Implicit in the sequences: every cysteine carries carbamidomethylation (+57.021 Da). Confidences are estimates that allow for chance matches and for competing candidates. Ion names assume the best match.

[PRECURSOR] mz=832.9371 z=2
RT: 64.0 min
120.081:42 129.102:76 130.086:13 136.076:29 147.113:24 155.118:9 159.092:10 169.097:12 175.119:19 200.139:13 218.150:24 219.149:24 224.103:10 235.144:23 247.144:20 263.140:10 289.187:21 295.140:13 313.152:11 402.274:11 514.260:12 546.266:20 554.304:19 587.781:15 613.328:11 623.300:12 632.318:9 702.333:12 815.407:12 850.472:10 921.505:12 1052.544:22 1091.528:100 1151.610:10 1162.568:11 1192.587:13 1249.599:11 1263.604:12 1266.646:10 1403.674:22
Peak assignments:
120.081,F immonium
129.102,y1-H2O
130.086,y1-NH3
147.113,y1
200.139,b2
218.150,y2
289.187,y3
402.274,y4
514.260,b5
546.266,b10(2+)
587.781,b11-H2O(2+)
613.328,b6
623.300,b12-H2O(2+)
815.407,b8
850.472,y8
921.505,y9
1052.544,y10
1091.528,b10
1151.610,y11
1192.587,b11
1249.599,y12-NH3
1263.604,b12
1266.646,y12
Candidates, best first:
1. KAAQDVMAFETALAAK 99%
PTMs: none
Chemical formula: C73H121N19O23S
Monoisotopic mass: 1663.8603 Da
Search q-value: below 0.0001
Source protein: Peptidase, M13 (Neprilysin) family (MXAN_3160, Q1D7L0)
Residues: 246-261
Taxon: Myxococcus xanthus
Observed mass: 1663.860 Da
Order not shown by the fragments: K1-A2, A3-Q4, F9-E10

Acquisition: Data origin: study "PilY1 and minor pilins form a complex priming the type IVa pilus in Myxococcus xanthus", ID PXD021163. Sample species: Myxococcus xanthus DK 1622. The sample: strain: DK1622 derivative. Enzymatic digestion was performed using trypsin. MS instrument: Q Exactive.